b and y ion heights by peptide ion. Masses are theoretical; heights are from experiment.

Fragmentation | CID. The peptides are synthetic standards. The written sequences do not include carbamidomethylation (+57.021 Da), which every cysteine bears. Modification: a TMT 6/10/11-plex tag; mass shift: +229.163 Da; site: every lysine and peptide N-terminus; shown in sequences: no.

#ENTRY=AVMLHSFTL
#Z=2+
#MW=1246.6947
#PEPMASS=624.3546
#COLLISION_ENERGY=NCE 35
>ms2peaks
233.150: 0.04 [y2],
301.207: 0.02 [b1],
380.218: 0.02 [y3],
391.233: 0.43 [b5 2+],
400.276: 0.08 [b2],
424.720: 0.02 [y7 2+],
434.749: 0.85 [b6 2+],
467.250: 0.28 [y4],
508.283: 0.28 [b7 2+],
531.316: 0.12 [b3],
558.807: 1.00 [b8 2+],
604.309: 0.08 [y5],
644.400: 0.43 [b4],
717.393: 0.02 [y6],
781.459: 0.33 [b5],
868.491: 0.11 [b6],
1015.560: 0.01 [b7]

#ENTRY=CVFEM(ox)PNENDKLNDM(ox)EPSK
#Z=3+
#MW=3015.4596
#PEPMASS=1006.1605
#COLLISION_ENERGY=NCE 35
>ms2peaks
489.269: 0.12 [b2],
560.361: 0.62 [y3],
765.380: 0.38 [b4],
768.429: 0.88 [y9 2+],
836.439: 0.38 [y5],
912.416: 0.25 [b5],
919.945: 0.12 [b11 2+],
976.487: 0.25 [b12 2+],
1053.033: 0.38 [y14 2+],
1091.021: 1.00 [b14 2+],
1126.551: 0.12 [y15 2+],
1164.539: 0.12 [b15 2+],
1229.060: 0.25 [b16 2+],
1264.606: 0.12 [y17 2+],
1366.597: 0.12 [b9],
1481.624: 0.25 [b10]

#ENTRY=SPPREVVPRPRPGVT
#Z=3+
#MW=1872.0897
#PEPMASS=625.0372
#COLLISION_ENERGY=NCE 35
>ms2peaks
313.685: 0.02 [y6 2+],
317.202: 0.26 [b1],
334.208: 0.24 [b4 2+],
373.208: 0.12 [y4],
398.729: 0.29 [b5 2+],
414.255: 0.02 [b2],
440.262: 0.19 [y8 2+],
448.264: 0.07 [b6 2+],
489.796: 0.12 [y9 2+],
497.798: 0.26 [b7 2+],
511.308: 0.02 [b3],
529.309: 0.07 [y5],
539.330: 1.00 [y10 2+],
546.324: 0.26 [b8 2+],
603.851: 0.83 [y11 2+],
667.409: 0.10 [b4],
672.901: 0.07 [b10 2+],
681.902: 0.05 [y12 2+],
730.428: 0.24 [y13 2+],
750.952: 0.29 [b11 2+],
778.955: 0.33 [y14 2+],
796.451: 0.57 [b5],
799.478: 0.07 [b12 2+],
827.989: 0.33 [b13 2+],
877.523: 0.10 [b14 2+],
879.516: 0.12 [y8],
895.520: 0.05 [b6],
978.584: 0.05 [y9],
994.588: 0.07 [b7],
1077.653: 0.02 [y10],
1206.695: 0.05 [y11]

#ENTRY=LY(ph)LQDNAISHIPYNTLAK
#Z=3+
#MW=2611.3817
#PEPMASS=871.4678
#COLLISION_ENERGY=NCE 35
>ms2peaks
343.254: 0.05 [b1],
376.276: 0.16 [y1],
447.313: 0.04 [y2],
518.305: 0.02 [y7 2+],
560.397: 0.06 [y3],
574.847: 0.03 [y8 2+],
586.284: 0.05 [b2],
643.377: 0.04 [y9 2+],
661.445: 0.04 [y4],
686.893: 0.05 [y10 2+],
699.368: 0.05 [b3],
732.858: 0.42 [b10 2+],
743.435: 0.03 [y11 2+],
775.488: 0.32 [y5],
778.954: 0.05 [y12 2+],
789.400: 0.42 [b11 2+],
827.427: 0.16 [b4],
835.975: 0.85 [y13 2+],
837.926: 0.08 [b12 2+],
893.488: 0.04 [y14 2+],
919.458: 0.04 [b13 2+],
938.551: 0.04 [y6],
942.453: 0.08 [b5],
957.518: 0.03 [y15 2+],
976.479: 0.05 [b14 2+],
1014.060: 0.02 [y16 2+],
1027.003: 0.03 [b15 2+],
1035.604: 1.00 [y7],
1056.496: 0.03 [b6],
1083.545: 0.02 [b16 2+],
1119.064: 0.06 [b17 2+],
1127.534: 0.04 [b7],
1135.575: 0.05 [y17 2+],
1148.688: 0.08 [y8],
1240.618: 0.13 [b8],
1285.747: 0.02 [y9],
1327.650: 0.03 [b9],
1577.793: 0.02 [b11]

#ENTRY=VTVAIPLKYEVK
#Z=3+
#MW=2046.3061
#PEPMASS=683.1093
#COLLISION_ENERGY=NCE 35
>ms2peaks
329.239: 0.22 [b1],
376.276: 0.22 [y1],
430.286: 0.13 [b2],
475.344: 0.25 [y2],
529.355: 0.16 [b3],
562.858: 0.18 [y5 2+],
600.392: 0.47 [b4],
604.387: 0.11 [y3],
619.400: 0.03 [y6 2+],
640.939: 0.29 [b8 2+],
667.926: 0.93 [y7 2+],
713.476: 0.50 [b5],
722.471: 0.15 [b9 2+],
724.468: 0.21 [y8 2+],
759.987: 0.40 [y9 2+],
767.450: 0.23 [y4],
786.992: 0.50 [b10 2+],
809.521: 0.16 [y10 2+],
810.529: 0.11 [b6],
836.526: 0.24 [b11 2+],
860.045: 1.00 [y11 2+],
923.613: 0.04 [b7],
1124.708: 0.04 [y5],
1237.792: 0.02 [y6],
1334.845: 0.16 [y7]

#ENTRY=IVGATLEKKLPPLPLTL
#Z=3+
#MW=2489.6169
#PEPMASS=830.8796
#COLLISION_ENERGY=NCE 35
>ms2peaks
343.254: 0.02 [b1],
442.323: 0.02 [b2],
443.286: 0.05 [y4],
570.381: 0.01 [b4],
635.910: 0.05 [b8 2+],
750.476: 0.30 [y7],
784.513: 0.01 [b6],
789.542: 0.03 [y10 2+],
814.539: 0.21 [b9 2+],
854.063: 0.02 [y11 2+],
863.560: 0.02 [y8],
871.081: 1.00 [b10 2+],
913.556: 0.03 [b7],
919.608: 0.05 [b11 2+],
968.134: 0.01 [b12 2+],
1024.676: 0.38 [b13 2+],
1074.692: 0.04 [y16 2+],
1129.745: 0.02 [b15 2+]

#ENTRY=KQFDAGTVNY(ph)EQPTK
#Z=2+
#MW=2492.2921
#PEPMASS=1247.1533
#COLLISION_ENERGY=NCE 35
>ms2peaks
376.276: 0.03 [y1],
477.323: 0.02 [y2],
574.376: 0.26 [y3],
587.428: 0.09 [b1],
702.435: 0.07 [y4],
715.487: 0.07 [b2],
831.477: 0.03 [y5],
862.555: 0.07 [b3],
960.469: 0.04 [b12 2+],
977.582: 1.00 [b4],
1048.619: 0.09 [b5],
1074.507: 0.05 [y6],
1105.641: 0.03 [b6],
1188.550: 0.42 [y7],
1206.688: 0.19 [b7],
1287.618: 0.06 [y8],
1305.757: 0.07 [b8],
1388.666: 0.01 [y9],
1419.800: 0.12 [b9],
1445.688: 0.05 [y10],
1516.725: 0.42 [y11],
1631.752: 0.03 [y12],
1662.829: 0.02 [b10],
1778.820: 0.03 [y13],
1791.872: 0.08 [b11],
1919.930: 0.09 [b12]

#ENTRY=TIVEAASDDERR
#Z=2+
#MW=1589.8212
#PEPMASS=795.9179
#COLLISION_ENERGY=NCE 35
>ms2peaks
331.218: 0.22 [b1],
444.302: 0.11 [b2],
460.263: 0.31 [y3],
543.370: 0.11 [b3],
574.271: 0.01 [y10 2+],
575.290: 0.49 [y4],
630.811: 0.03 [y11 2+],
672.413: 0.40 [b4],
690.317: 0.06 [y5],
708.862: 0.50 [b11 2+],
743.450: 0.14 [b5],
814.487: 0.14 [b6],
848.386: 0.03 [y7],
901.519: 0.13 [b7],
919.423: 0.14 [y8],
1016.546: 1.00 [b8],
1048.465: 0.04 [y9],
1131.573: 0.63 [b9],
1147.534: 0.02 [y10],
1260.616: 0.28 [y11],
1416.717: 0.56 [b11]

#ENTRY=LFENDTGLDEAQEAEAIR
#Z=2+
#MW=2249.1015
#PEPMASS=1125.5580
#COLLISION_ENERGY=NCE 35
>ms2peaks
343.254: 0.07 [b1],
359.240: 0.07 [y3],
488.283: 0.04 [y4],
490.323: 0.11 [b2],
559.320: 0.15 [y5],
619.365: 0.17 [b3],
688.362: 0.07 [y6],
733.408: 0.10 [b4],
816.421: 0.05 [y7],
848.435: 1.00 [b5],
887.458: 0.27 [y8],
949.483: 0.11 [b6],
1006.504: 0.15 [b7],
1016.501: 0.87 [y9],
1131.528: 0.05 [y10],
1234.615: 0.60 [b9],
1244.612: 0.05 [y11],
1301.633: 0.17 [y12],
1363.658: 0.17 [b10],
1402.681: 0.95 [y13],
1434.695: 0.08 [b11],
1517.708: 0.11 [y14],
1562.754: 0.11 [b12],
1631.751: 0.15 [y15],
1691.796: 0.12 [b13],
1760.793: 0.08 [y16],
1762.833: 0.05 [b14],
1891.876: 0.09 [b15],
1907.862: 0.13 [y17],
1962.913: 0.02 [b16]

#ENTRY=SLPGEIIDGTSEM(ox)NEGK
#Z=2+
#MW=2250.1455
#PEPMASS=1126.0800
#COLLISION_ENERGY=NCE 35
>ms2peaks
430.286: 0.20 [b2],
433.297: 0.12 [y2],
676.383: 0.04 [y4],
713.403: 0.20 [b5],
826.487: 0.16 [b6],
911.441: 0.08 [y15 2+],
939.571: 0.12 [b7],
1039.493: 0.08 [y7],
1054.598: 1.00 [b8],
1197.562: 0.56 [y9],
1212.667: 0.04 [b10],
1312.589: 0.08 [y10],
1425.673: 0.08 [y11],
1428.742: 0.08 [b12],
1538.757: 0.04 [y12],
1821.874: 0.12 [y15]

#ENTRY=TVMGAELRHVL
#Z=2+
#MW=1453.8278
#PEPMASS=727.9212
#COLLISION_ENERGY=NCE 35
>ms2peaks
331.218: 0.11 [b1],
368.229: 0.05 [y3],
430.286: 0.18 [b2],
524.330: 0.05 [y4],
544.310: 0.33 [b8 2+],
561.327: 0.16 [b3],
562.816: 0.04 [y10 2+],
612.840: 0.41 [b9 2+],
618.348: 0.08 [b4],
637.414: 0.63 [y5],
662.374: 1.00 [b10 2+],
689.385: 0.11 [b5],
766.457: 0.05 [y6],
818.428: 0.59 [b6],
837.494: 0.03 [y7],
894.516: 0.20 [y8],
931.512: 0.06 [b7],
1025.556: 0.20 [y9],
1087.613: 0.10 [b8],
1124.625: 0.13 [y10],
1224.672: 0.01 [b9]